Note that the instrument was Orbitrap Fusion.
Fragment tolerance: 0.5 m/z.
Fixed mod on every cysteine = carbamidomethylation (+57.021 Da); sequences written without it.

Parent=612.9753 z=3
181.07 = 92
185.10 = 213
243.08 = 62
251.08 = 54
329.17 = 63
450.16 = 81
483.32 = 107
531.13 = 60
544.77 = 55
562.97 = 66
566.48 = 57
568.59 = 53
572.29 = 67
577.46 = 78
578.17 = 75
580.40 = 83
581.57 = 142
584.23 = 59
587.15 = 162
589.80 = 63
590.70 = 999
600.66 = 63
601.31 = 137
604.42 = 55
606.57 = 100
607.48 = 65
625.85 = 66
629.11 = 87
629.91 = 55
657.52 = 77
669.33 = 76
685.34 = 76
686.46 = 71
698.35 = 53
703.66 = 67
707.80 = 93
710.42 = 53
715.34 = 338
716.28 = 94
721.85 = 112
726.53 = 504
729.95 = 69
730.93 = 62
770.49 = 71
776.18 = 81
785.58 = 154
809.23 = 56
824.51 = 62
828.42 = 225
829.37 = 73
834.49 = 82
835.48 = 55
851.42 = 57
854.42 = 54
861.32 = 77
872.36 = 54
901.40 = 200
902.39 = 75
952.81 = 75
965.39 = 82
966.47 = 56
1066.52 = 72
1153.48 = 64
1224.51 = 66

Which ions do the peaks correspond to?
185.10 [y(1)]; 601.31 [y(5)]; 715.34 [y(6)]; 828.42 [y(7)]; 965.39 [y(8)]; 483.32 [y(8)^2+]; 1066.52 [y(9)]; 1153.48 [y(10)]; 577.46 [y(10)^2+]; 1224.51 [y(11)]; 729.95 [y(13)^2+]; 251.08 [b(2)]; 872.36 [b(8)]; 584.23 [y(5)-17]; 698.35 [y(6)-17]; 181.07 [b(3)-18^2+]; 854.42 [b(8)-18]; 716.28 [y(6) isotope]; 829.37 [y(7) isotope]; 966.47 [y(8) isotope]

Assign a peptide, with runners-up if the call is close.
1. K[Label:13C(6)15N(2)]NQSFASTHLNQNSSR[Label:13C(6)15N(4)]: high

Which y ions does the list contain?
y1, y5, y6, y7, y8, y9, y10, y11 and y13.

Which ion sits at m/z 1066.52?
At m/z 1066.52: y(9), corresponding to the last 9 residues (THLNQNSSR), charge 1+.

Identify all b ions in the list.
b2 and b8.